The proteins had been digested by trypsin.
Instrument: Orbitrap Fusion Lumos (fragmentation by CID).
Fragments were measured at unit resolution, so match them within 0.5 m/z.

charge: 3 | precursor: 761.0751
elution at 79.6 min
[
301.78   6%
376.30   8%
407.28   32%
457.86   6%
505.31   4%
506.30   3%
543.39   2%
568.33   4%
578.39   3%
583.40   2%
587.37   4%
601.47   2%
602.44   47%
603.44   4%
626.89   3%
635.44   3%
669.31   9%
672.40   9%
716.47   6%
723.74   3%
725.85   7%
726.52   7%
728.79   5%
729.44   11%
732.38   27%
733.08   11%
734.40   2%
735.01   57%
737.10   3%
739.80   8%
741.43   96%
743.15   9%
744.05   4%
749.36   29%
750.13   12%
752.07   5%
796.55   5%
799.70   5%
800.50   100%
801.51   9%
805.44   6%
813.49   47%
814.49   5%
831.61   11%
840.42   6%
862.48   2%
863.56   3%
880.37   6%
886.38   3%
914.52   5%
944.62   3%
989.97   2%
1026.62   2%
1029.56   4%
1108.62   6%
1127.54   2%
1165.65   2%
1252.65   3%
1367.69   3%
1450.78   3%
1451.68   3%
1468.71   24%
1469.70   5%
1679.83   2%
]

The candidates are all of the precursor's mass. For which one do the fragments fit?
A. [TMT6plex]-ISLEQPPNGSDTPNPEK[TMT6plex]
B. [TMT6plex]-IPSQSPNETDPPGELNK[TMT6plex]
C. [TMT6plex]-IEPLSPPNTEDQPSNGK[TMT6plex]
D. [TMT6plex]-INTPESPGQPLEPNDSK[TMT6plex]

[TMT6plex]-ISLEQPPNGSDTPNPEK[TMT6plex], labeled A.

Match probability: 0.99
Marked peaks: y3++ (301.78), y1+ (376.30), y5++ (407.28), y6++ (457.86), y2+ (505.31), b3+ (543.39), y9-H2O++ (578.39), b9++ (583.40), y9++ (587.37), y3+ (602.44), y3+ M+1 (603.44), b10++ (626.89), y10-H2O++ (635.44), b4+ (672.40), y4+ (716.47), b12-H2O++ (725.85), y12-H2O++ (732.38), b12++ (735.01), y12++ (741.43), b5+ (800.50), b5+ M+1 (801.51), y13++ (805.44), y5+ (813.49), y5+ M+1 (814.49), b14-H2O++ (831.61), b14++ (840.42), y6+ (914.52), b16-H2O++ (944.62), y7+ (1029.56), b8+ (1108.62), b9+ (1165.65), b10+ (1252.65), b11+ (1367.69), b12-H2O+ (1450.78), b12+ (1468.71), b12+ M+1 (1469.70), b14+ (1679.83)